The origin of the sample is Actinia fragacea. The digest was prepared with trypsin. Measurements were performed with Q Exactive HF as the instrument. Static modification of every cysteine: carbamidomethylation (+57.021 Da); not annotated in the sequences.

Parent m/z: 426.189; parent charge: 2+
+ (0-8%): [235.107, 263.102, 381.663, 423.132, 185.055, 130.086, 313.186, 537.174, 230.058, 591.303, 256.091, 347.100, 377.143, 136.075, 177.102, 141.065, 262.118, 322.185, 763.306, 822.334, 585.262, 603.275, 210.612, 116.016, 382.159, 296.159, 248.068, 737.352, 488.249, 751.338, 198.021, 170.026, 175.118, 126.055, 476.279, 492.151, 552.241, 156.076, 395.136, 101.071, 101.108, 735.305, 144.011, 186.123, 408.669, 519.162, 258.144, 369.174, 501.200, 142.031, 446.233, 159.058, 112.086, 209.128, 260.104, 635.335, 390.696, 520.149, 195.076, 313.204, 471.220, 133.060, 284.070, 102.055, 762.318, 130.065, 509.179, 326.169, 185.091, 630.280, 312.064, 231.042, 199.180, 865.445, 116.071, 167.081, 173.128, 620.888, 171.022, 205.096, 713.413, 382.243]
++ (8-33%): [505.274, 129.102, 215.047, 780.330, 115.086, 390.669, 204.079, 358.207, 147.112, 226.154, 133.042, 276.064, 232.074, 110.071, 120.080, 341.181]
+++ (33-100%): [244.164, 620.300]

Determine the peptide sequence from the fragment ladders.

The precursor is at m/z 426.189, its charge is 2+, and its neutral mass is 850.363 Da.

With water plus a proton (19.018) as the starting point, the y ladder from the C-terminus reads:
y1 147.112: +128.094 = K
y2 244.164: +97.052 = P
y3 358.207: +114.043 = N
y4 505.274: +147.067 = F
y5 620.300: +115.026 = D
y6 780.330: +160.030 = C(+57.02)
Final y -> MH+: 71.04 = A

b series, N-terminal residue first, counted from a proton (1.007):
b2 232.074: +231.067 = a mass that would fit A + C(+57.02)
b3 347.100: +115.026 = D

Answer: the peptide is ACDFNPK, with calculated mass 850.364 Da.

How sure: firm
Interpreted peaks:
101.108: immonium K
120.080: immonium F
129.102: y(1)-H2O
130.086: y(1)-NH3
133.042: immonium C(cam)
147.112: y(1)
204.079: a(2)
226.154: y(2)-H2O
232.074: b(2)
235.107: internal DF-CO
244.164: y(2)
248.068: internal CD-CO
262.118: internal FN
263.102: internal DF
276.064: internal CD
341.181: y(3)-NH3
347.100: b(3)
358.207: y(3)
377.143: internal DFN
381.663: y(6)-H2O++
382.159: y(6)-NH3++
390.669: y(6)++
423.132: internal CDF
488.249: y(4)-NH3
505.274: y(4)
537.174: internal CDFN
603.275: y(5)-NH3
620.300: y(5)
762.318: y(6)-H2O
763.306: y(6)-NH3
780.330: y(6)